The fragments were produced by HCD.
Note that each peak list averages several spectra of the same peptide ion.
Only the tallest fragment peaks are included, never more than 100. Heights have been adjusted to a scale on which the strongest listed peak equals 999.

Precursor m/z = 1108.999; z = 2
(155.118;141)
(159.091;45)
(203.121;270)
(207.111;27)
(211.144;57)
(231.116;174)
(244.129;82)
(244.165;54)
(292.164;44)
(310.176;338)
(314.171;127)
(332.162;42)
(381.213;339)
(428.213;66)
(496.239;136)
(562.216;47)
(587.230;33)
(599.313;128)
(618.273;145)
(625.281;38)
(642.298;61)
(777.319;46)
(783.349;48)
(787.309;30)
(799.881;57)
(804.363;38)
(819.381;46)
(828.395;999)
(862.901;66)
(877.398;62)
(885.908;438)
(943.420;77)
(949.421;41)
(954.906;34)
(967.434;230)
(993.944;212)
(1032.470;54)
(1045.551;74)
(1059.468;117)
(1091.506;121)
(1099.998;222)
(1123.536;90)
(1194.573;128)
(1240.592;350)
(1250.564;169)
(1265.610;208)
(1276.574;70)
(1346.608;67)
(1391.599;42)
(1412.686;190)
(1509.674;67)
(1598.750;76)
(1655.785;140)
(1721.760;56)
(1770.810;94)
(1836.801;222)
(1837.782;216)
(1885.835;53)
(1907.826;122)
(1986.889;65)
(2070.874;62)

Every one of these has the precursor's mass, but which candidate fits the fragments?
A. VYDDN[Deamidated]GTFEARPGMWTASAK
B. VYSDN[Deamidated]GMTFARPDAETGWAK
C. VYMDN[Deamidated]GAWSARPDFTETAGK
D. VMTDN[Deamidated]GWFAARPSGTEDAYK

D: VMTDN[Deamidated]GWFAARPSGTEDAYK. Compare the matched b and y ions: 3 for A, 4 for B, 2 for C and 29 for D.

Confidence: 99%
Peak labels:
828.395	y15^2
885.908	y16^2
381.213	y3
310.176	y2
203.121	a2
967.434	y9
1836.801	b17
1099.998	precursor-H2O^2
1837.782	b17 M+1
993.944	y18^2
1265.610	y12
1412.686	y13
231.116	b2
1250.564	b11
1655.785	y15
496.239	y4
1194.573	y11
1907.826	b18
1059.468	y19^2
1770.810	y16
1123.536	y10
943.420	y17^2
1598.750	y14
1986.889	y18
877.398	y16-NH3^2
2070.874	b19
799.881	y14^2
1721.760	b16
1885.835	y17
783.349	y7
562.216	b5
819.381	y15-H2O^2
159.091	immonium W
292.164	y2-H2O
332.162	b3
949.421	y9-H2O
625.281	y5
587.230	PSGTED internal
787.309	b7-H2O